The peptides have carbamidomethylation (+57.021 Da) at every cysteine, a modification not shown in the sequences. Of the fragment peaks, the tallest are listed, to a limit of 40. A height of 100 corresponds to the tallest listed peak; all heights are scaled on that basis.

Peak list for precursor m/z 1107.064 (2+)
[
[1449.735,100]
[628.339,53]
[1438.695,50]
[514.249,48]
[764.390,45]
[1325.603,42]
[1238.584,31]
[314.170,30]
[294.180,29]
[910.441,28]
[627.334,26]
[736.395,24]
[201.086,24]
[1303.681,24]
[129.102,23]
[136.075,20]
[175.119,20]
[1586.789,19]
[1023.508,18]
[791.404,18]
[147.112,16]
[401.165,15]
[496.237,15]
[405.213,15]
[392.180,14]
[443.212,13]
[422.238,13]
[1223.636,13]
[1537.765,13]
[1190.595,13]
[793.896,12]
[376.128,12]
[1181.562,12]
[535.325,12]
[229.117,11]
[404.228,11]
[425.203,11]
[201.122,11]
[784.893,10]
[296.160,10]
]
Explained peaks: 147.112 y1, 294.180 y2, 422.238 y3, 535.325 y4, 910.441 y7, 1223.636 y10, 1449.735 y12, 1586.789 y13, 793.896 y13++, 201.086 b2, 314.170 b3, 443.212 b4, 514.249 b5, 627.334 b6, 764.390 b7, 1190.595 b11, 1303.681 b12, 129.102 y1-H2O, 404.228 y3-H2O, 405.213 y3-NH3, 784.893 y13-H2O++, 296.160 b3-H2O, 425.203 b4-H2O, 496.237 b5-H2O, 736.395 a7, 201.122 internal SL, 376.128 internal SCQ
Call: EAIEALHPESLISCQLQFK (99%)
Modified residues: only the fixed ones | Elemental formula: C98H157N25O31S | Share of listed intensity explained: 66% | Cleavages seen: 13 of 18 | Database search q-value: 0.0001 | Protein match: Nuclear pore membrane glycoprotein 210 (Nup210, Q9QY81) | Position in protein: 1598-1616 | Measured neutral mass: 2212.113 Da | Residues the ladder does not order: E1-A2, P8-E9, S10-L11, S13-Q15
Looks chimeric with: DLYANTVLSGGTTMYPGIADR, charge 2, m/z 1108.03; its peaks: 175.119 y1, 229.117 b2, 392.180 b3, 628.339 y6, 791.404 y7, 1181.562 y11, 1238.584 y12, 1325.603 y13, 1438.695 y14, 1537.765 y15

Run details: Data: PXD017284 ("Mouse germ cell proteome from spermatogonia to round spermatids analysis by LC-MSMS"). The biological material was derived from Mus musculus. The peptides result from digestion with trypsin. The instrument was Q Exactive HF, and the fragmentation method was HCD.